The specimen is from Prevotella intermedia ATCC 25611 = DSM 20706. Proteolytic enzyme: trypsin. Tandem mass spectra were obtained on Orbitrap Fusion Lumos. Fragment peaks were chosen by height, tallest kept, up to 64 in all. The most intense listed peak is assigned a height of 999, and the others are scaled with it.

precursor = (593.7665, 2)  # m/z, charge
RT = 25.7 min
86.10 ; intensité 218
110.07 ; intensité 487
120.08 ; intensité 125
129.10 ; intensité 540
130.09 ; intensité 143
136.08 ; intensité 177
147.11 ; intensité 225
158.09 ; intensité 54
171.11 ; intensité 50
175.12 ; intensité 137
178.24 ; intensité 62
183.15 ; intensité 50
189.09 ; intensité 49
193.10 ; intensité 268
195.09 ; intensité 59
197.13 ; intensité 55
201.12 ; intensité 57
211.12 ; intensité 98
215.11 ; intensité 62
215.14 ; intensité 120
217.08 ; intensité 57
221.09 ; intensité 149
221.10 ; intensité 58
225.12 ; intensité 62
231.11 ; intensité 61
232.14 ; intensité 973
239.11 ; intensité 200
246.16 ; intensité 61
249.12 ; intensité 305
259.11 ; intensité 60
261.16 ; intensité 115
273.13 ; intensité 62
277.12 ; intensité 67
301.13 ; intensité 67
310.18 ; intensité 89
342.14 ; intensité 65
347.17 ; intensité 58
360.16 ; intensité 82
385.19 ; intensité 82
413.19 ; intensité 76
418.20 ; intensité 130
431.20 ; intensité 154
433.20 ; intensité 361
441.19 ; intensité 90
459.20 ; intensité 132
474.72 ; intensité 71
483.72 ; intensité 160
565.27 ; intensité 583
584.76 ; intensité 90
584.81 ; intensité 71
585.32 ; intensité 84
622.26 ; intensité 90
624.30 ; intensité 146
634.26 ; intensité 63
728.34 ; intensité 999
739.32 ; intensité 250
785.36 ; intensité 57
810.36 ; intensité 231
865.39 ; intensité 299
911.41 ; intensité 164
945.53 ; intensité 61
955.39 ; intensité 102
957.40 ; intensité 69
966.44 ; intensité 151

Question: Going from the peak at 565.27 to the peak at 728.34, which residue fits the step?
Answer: The spacing comes out at 163.07. That corresponds to tyrosine (Y), residue mass 163.06.

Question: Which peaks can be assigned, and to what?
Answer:
110.07,immonium H
120.08,immonium F
136.08,immonium Y
158.09,y(1)-NH3
175.12,y(1)
193.10,a(2)
211.12,int(TH-CO)
215.11,y(2)-NH3
221.09,b(2)
221.10,int(TH-H2O)
232.14,y(2)
239.11,int(TH)
273.13,int(HY-CO)
301.13,int(HY)
347.17,y(3)
418.20,y(4)
431.20,a(4)
433.20,y(7)++
441.19,b(4)-H2O
459.20,b(4)
474.72,y(8)-H2O++
483.72,y(8)++
565.27,y(5)
584.76,prec-H2O++
622.26,b(5)
728.34,y(6)
865.39,y(7)
955.39,b(8)
966.44,y(8)

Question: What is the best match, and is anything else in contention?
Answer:
- GYTHYFADGR [99%]
Likely also present: EFTADGQEYK [z=2] - y(1) 147.11, b(2) 277.12, y(2) 310.18, y(5) 624.30, y(6) 739.32, y(7) 810.36, y(8) 911.41